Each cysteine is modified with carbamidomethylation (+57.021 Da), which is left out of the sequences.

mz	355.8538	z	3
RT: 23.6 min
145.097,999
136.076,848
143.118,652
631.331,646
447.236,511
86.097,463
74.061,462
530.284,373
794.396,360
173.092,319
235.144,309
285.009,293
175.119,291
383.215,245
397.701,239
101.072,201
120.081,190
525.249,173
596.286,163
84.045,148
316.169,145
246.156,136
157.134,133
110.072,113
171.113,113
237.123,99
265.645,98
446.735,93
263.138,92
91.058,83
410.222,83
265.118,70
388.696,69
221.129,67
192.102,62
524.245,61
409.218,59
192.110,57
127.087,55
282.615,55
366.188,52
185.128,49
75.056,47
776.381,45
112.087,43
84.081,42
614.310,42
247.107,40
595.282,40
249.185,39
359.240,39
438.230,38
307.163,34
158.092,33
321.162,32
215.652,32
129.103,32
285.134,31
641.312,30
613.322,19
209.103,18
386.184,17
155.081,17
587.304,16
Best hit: TAVYTFHAR
Est. probability: 0.99
Monoisotopic mass: 1064.5403 Da
Precursor mass error: -0.7 ppm
Backbone bonds with an ion: 7 of 8
Neutral mass: 1064.540 Da
Order taken from the database: T1-A2
Interpreted peaks:
145.097,999 a2+
136.076,848 imm. Y
143.118,652 internal AV-CO
631.331,646 y5+
447.236,511 y7++
86.097,463 ?
74.061,462 a1+
530.284,373 y4+
794.396,360 y6+
173.092,319 b2+
235.144,309 internal VY-CO
285.009,293 ?
175.119,291 y1+
383.215,245 y3+
397.701,239 y6++
101.072,201 ?
120.081,190 imm. F
525.249,173 ?
596.286,163 ?
84.045,148 ?
316.169,145 y5++
246.156,136 y2+
157.134,133 ?
110.072,113 imm. H
171.113,113 internal AV
237.123,99 internal YT-CO
265.645,98 y4++
446.735,93 ?
263.138,92 internal VY
91.058,83 ?
410.222,83 ?
265.118,70 internal YT
388.696,69 y6-H2O++
221.129,67 ?
192.102,62 ?
524.245,61 ?
409.218,59 ?
192.110,57 y3++
127.087,55 ?
282.615,55 ?
366.188,52 y3-NH3+
185.128,49 ?
75.056,47 ?
776.381,45 y6-H2O+
112.087,43 imm. R-NH3
84.081,42 ?
614.310,42 y5-NH3+
247.107,40 internal YT-H2O
595.282,40 ?
249.185,39 ?
359.240,39 ?
438.230,38 y7-H2O++
307.163,34 y5-H2O++
158.092,33 y1-NH3+
321.162,32 ?
215.652,32 ?
129.103,32 ?
285.134,31 internal FH
641.312,30 ?
613.322,19 y5-H2O+
209.103,18 internal HA
386.184,17 internal TFH
155.081,17 b2-H2O+
587.304,16 ?

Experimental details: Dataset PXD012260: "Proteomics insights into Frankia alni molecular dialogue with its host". Source organism: Frankia alni ACN14a. Cleavage enzyme: trypsin. Measured on Q Exactive.